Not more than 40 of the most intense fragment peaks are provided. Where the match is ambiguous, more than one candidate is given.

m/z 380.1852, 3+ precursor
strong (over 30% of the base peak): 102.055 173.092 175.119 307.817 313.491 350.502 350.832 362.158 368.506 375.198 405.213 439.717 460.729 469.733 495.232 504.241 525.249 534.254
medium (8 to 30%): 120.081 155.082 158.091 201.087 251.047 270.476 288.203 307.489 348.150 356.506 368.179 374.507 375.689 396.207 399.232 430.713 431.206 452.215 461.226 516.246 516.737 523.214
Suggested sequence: AEELLEQLR with a calcium ion in place of two protons (+37.947 Da) (unlocalised) (probable, 90%)
Protein: oligopeptidase A (AXG93_4079s1310, A0A176VT97) | Residues: 419-427 | Taxon: Marchantia polymorpha
Identified fragments:
| m/z | ion |
|---|---|
| 175.12 | y1 +R |
| 288.20 | y2 +L |
| 405.21 | y6²⁺ |
| 270.48 | y6³⁺ |
| 469.73 | y7²⁺ +E |
| 313.49 | y7³⁺ |
| 534.25 | y8²⁺ +E |
| 356.51 | y8³⁺ |
| 201.09 | b2 +AE |
| 158.09 | y1-NH3 |
| 399.23 | y3-NH3 |
| 396.21 | y6-H2O²⁺ |
| 460.73 | y7-H2O²⁺ |
| 461.23 | y7-NH3²⁺ |
| 525.25 | y8-H2O²⁺ |
| 173.09 | a2 |
| 374.51 | prec-NH3³⁺ |
| 102.06 | immonium E |

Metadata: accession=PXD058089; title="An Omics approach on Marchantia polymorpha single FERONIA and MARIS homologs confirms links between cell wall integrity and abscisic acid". The sample under study is from Marchantia polymorpha. The sample: run type: fraction series; material: thallus with rhizoids; pooled conditions: Tak-1, Tak-2, Mpfer-1, Mpmri-1; extract: strong cation exchange fractionation; fraction: SCX fraction 6. Digestion protease: trypsin. Acquired on Q Exactive Plus with HCD.